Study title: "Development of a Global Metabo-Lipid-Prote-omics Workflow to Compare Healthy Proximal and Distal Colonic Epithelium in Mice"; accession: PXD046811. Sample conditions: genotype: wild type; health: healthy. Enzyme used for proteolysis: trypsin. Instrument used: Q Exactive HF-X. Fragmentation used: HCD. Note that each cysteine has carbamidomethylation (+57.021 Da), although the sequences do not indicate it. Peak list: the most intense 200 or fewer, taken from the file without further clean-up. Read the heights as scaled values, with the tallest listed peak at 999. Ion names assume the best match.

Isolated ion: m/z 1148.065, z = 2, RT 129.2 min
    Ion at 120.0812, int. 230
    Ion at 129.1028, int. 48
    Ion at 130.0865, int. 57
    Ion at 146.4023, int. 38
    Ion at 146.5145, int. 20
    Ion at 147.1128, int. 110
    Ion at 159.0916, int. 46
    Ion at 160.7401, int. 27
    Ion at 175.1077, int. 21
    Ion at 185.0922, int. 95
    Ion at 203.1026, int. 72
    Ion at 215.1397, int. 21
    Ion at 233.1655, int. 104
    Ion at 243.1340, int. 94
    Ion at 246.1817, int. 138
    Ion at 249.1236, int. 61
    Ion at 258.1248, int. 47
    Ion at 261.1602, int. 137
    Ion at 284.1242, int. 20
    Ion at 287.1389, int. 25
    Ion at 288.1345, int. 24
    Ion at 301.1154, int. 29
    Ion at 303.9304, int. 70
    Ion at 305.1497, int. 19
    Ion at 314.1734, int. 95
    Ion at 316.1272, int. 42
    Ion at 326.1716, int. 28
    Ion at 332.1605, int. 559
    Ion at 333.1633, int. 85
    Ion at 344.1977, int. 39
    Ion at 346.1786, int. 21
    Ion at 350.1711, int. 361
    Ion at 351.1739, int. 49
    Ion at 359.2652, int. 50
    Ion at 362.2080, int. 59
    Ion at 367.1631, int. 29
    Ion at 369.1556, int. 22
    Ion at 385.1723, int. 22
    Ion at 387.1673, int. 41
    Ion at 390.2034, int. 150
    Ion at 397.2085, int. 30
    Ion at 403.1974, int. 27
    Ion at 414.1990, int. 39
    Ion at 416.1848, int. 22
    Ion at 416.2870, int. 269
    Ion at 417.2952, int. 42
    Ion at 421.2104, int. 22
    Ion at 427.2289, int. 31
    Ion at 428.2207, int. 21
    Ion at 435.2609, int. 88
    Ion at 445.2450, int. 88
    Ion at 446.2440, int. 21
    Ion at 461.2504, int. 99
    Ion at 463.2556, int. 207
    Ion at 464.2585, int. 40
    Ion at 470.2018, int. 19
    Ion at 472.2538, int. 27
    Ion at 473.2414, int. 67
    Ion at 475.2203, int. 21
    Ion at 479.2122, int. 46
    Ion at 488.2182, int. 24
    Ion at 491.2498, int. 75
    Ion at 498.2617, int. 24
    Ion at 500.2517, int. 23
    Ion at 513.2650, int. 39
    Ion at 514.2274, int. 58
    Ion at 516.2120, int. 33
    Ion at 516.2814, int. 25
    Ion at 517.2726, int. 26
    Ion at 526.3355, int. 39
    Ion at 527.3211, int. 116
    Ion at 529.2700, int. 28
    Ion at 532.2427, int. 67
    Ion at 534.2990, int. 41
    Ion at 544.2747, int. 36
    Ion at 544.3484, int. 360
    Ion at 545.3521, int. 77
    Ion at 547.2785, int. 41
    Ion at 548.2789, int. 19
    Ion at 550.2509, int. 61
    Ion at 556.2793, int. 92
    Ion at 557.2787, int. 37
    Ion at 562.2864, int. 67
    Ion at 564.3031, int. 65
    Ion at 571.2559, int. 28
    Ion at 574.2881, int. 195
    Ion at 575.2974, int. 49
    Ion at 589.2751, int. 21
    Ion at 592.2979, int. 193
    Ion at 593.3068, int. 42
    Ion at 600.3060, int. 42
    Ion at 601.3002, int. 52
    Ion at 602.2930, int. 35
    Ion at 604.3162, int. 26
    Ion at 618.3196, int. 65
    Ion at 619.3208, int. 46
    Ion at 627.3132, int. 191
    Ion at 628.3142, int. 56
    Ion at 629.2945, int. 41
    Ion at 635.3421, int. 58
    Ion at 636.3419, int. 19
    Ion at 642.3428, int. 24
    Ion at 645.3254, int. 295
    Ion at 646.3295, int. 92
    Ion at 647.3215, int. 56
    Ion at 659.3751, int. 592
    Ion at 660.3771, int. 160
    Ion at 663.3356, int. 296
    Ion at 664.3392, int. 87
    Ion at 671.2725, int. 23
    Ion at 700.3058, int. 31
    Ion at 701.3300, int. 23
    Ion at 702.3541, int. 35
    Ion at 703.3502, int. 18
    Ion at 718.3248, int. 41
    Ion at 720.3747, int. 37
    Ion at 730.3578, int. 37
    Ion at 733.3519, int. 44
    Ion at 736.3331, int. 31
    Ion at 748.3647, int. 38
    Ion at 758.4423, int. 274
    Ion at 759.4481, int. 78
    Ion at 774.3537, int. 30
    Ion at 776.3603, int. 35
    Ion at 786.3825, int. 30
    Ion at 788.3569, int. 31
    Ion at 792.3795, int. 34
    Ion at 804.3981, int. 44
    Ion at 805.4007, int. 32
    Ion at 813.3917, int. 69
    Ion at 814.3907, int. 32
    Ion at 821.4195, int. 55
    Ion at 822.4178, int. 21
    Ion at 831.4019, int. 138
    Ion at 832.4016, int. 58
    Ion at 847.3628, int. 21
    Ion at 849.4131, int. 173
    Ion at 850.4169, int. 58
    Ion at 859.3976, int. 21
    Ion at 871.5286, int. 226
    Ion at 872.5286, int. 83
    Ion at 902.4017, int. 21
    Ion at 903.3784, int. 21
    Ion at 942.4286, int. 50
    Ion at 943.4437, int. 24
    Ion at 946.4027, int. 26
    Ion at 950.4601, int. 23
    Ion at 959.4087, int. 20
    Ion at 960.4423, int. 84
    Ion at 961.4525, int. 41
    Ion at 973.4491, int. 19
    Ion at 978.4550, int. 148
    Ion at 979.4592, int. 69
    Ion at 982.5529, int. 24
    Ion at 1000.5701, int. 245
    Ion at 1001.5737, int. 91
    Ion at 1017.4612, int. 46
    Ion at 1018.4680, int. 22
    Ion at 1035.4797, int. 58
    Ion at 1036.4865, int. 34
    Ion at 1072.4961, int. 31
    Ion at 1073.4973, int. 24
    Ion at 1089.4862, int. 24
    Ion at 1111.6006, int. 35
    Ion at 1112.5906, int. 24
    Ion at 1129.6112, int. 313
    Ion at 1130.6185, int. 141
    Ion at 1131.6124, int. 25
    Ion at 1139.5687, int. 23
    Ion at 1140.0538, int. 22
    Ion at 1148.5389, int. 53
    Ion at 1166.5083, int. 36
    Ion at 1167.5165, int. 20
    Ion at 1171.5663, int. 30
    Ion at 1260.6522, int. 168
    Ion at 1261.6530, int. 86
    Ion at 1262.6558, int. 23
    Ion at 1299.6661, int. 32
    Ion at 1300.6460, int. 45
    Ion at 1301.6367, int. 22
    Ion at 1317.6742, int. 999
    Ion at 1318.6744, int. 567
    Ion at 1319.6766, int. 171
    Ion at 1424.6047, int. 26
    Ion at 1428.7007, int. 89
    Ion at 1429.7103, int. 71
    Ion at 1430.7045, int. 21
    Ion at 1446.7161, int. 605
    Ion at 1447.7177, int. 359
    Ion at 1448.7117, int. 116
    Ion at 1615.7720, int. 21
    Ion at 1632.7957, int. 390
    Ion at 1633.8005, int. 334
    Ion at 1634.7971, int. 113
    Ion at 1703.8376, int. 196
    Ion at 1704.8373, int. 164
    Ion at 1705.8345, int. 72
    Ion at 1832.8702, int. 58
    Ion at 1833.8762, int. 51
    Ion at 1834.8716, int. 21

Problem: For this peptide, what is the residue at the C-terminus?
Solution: Lysine, K.

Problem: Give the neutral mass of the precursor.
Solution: 2294.115 Da, obtained as 2 × (m/z − 1.00728).

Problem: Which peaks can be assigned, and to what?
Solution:
147.1128: y1
246.1817: y2
359.2652: y3
416.2870: y4
544.3484: y5
659.3751: y6
758.4423: y7
871.5286: y8
1000.5701: y9
1129.6112: y10
1260.6522: y11
1317.6742: y12
1446.7161: y13
1632.7957: y14
1703.8376: y15
1832.8702: y16
203.1026: b2
350.1711: b3
463.2556: b4
592.2979: b5
663.3356: b6
849.4131: b7
978.4550: b8
1035.4797: b9
1424.6047: b12
129.1028: y1-H2O
130.0865: y1-NH3
527.3211: y5-NH3
642.3428: y6-NH3
982.5529: y9-H2O
1111.6006: y10-H2O
1112.5906: y10-NH3
1299.6661: y12-H2O
1300.6460: y12-NH3
1428.7007: y13-H2O
1615.7720: y14-NH3
185.0922: b2-H2O
332.1605: b3-H2O
445.2450: b4-H2O
574.2881: b5-H2O
645.3254: b6-H2O
831.4019: b7-H2O
960.4423: b8-H2O
1017.4612: b9-H2O
175.1077: a2
435.2609: a4
564.3031: a5
635.3421: a6
821.4195: a7
950.4601: a8
215.1397: internal LE-CO
233.1655: internal FL-CO
243.1340: internal LE
249.1236: internal TF
258.1248: internal AW
261.1602: internal FL
288.1345: internal WE-CO
301.1154: internal DQG
314.1734: internal LEA
316.1272: internal WE
344.1977: internal TFL-H2O
362.2080: internal TFL
369.1556: internal EAW-H2O
387.1673: internal EAW
390.2034: internal FLE
414.1990: internal DQGL
491.2498: internal TFLE
500.2517: internal LEAW
516.2120: internal EAWE
120.0812: imm(F)
159.0916: imm(W)
333.1633: b3-H2O iso1
351.1739: b3 iso1
446.2440: b4-H2O iso1
464.2585: b4 iso1
545.3521: y5 iso1
593.3068: b5 iso1
636.3419: a6 iso1
646.3295: b6-H2O iso1
660.3771: y6 iso1
664.3392: b6 iso1
759.4481: y7 iso1
822.4178: a7 iso1
832.4016: b7-H2O iso1
850.4169: b7 iso1
872.5286: y8 iso1
961.4525: b8-H2O iso1
979.4592: b8 iso1
1001.5737: y9 iso1
1018.4680: b9-H2O iso1
1036.4865: b9 iso1
1130.6185: y10 iso1
1131.6124: y10 iso2
1261.6530: y11 iso1
1262.6558: y11 iso2
1318.6744: y12 iso1
1319.6766: y12 iso2
1429.7103: y13-H2O iso1
1430.7045: y13-H2O iso2
1447.7177: y13 iso1
1448.7117: y13 iso2
1633.8005: y14 iso1
1634.7971: y14 iso2
1704.8373: y15 iso1
1705.8345: y15 iso2
1833.8762: y16 iso1
1834.8716: y16 iso2

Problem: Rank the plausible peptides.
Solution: TTFLEAWEGMEELVDQGLVK
Confidence: 0.99
Could also be: -

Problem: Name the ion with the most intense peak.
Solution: The identity of the m/z 1317.6742 peak is y12: the last 12 residues (GMEELVDQGLVK), charge 1+.

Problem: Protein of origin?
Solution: Aldose reductase-related protein 2 (Akr1b8, P45377), residues 136 to 155.

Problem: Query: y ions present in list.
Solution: y1, y2, y3, y4, y5, y6, y7, y8, y9, y10, y11, y12, y13, y14, y15 and y16.